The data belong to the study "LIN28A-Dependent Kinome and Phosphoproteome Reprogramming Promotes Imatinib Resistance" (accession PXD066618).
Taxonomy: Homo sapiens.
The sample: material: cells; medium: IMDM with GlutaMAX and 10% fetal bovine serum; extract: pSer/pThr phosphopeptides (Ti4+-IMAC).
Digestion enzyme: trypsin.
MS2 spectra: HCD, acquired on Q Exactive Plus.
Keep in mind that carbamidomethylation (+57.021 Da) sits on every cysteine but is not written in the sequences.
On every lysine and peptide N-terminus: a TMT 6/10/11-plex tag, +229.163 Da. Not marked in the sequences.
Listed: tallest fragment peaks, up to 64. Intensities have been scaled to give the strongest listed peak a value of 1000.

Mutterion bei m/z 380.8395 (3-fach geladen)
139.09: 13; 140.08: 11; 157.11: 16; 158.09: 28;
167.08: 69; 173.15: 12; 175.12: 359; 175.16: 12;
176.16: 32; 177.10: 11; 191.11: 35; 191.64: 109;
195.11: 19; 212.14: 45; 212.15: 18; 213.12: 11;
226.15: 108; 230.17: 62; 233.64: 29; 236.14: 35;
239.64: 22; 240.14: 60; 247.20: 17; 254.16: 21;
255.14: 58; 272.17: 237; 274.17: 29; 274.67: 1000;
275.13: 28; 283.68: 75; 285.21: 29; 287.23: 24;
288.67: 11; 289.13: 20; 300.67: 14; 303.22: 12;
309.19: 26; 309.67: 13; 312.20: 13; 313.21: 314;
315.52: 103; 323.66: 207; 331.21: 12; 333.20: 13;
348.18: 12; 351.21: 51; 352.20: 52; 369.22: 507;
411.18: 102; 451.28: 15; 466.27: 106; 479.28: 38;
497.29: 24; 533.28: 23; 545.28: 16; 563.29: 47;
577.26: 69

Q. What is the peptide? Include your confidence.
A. T[+79.9663]PS[+79.9663]PPPR 99%

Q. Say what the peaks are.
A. 157.11 (y(1)-18), 158.09 (y(1)-17), 175.12 (y(1)), 230.17 (cleaved tag), 233.64 (y(4)^2+), 254.16 (y(2)-18), 255.14 (y(2)-17), 272.17 (y(2)), 348.18 (precursor-98^3+), 351.21 (y(3)-18), 352.20 (y(3)-17), 369.22 (y(3)), 411.18 (b(1)), 466.27 (y(4)), 577.26 (b(3)-98)

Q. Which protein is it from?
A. Serine/arginine repetitive matrix protein 1 (SRRM1, Q8IYB3), residues 581 to 587.

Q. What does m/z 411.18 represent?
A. m/z 411.18 represents b(1), namely the first residue (T), charge 1+.

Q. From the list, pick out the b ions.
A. b1.